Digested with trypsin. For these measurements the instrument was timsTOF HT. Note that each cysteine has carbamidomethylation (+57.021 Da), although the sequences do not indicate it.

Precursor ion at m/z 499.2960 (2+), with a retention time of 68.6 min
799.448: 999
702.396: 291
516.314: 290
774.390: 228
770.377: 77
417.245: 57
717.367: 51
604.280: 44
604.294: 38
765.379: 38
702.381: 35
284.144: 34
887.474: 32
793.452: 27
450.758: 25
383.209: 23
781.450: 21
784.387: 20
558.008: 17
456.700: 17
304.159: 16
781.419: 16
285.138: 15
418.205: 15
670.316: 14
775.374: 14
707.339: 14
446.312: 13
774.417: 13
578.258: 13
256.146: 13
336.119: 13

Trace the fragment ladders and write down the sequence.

Given a precursor m/z of 499.2960 and a charge of 2+, the neutral mass equals 996.577 Da.

The y series goes from the C-terminus, and its starting value is water plus a proton (19.018):
y2 304.159: +285.141 = a gap (could be E + R, or V + W, in either order)
y3 417.245: +113.086 = L/I
y4 516.314: +99.069 = V
y5 702.396: +186.082 = W
y6 799.448: +97.052 = P
Delta (MH+ - last y): 198.14 = a mass that would fit V + V

So far the sequence reads <gap 198.14>PWVL<gap 285.141>, with masses in place of the unread parts. Leu and Ile weigh the same, so both are written L.

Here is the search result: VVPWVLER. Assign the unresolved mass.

VV weighs 198.137, for the gap of 198.14.
ER weighs 285.144, for the gap of 285.141.
Whole peptide: calculated 996.576 Da, measured 996.577.

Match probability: 0.99
What each peak is: 799.448 y6 | 702.396 y5 | 516.314 y4 | 417.245 y3 | 383.209 int. VPW | 304.159 y2